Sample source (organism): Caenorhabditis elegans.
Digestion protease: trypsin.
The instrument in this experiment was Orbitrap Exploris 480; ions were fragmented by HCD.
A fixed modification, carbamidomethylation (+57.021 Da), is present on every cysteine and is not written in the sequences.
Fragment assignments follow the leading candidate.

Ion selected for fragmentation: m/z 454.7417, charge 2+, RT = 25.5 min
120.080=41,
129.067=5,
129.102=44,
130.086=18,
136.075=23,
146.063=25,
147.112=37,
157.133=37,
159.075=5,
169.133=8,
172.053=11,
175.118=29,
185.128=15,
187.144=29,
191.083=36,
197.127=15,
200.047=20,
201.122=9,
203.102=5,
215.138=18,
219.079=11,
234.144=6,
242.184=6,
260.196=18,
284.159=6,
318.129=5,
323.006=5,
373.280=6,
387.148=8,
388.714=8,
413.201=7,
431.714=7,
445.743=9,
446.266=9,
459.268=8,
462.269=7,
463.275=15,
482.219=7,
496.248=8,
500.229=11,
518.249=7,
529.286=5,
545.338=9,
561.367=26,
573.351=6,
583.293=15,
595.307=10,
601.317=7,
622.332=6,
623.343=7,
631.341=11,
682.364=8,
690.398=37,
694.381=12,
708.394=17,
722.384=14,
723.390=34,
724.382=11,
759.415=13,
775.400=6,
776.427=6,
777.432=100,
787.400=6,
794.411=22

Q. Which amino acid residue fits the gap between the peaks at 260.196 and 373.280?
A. Observed difference: 113.084. Matching residue: leucine or isoleucine (L/I). Residue mass: 113.084.

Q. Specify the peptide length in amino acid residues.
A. It contains 8 residues.

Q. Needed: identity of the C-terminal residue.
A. K, lysine.

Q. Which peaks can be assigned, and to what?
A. 147.112 = y1+; 260.196 = y2+; 373.280 = y3+; 690.398 = y6+; 777.432 = y7+; 219.079 = b2+; 129.102 = y1-H2O+; 130.086 = y1-NH3+; 242.184 = y2-H2O+; 759.415 = y7-H2O+; 191.083 = a2+; 318.129 = EST internal

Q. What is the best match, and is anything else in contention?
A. MSESTLLK - high

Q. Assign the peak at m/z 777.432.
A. m/z 777.432 is y7+: the last 7 residues (SESTLLK), charge 1+.

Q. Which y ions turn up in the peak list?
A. y1, y2, y3, y6 and y7.

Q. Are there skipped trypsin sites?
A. None.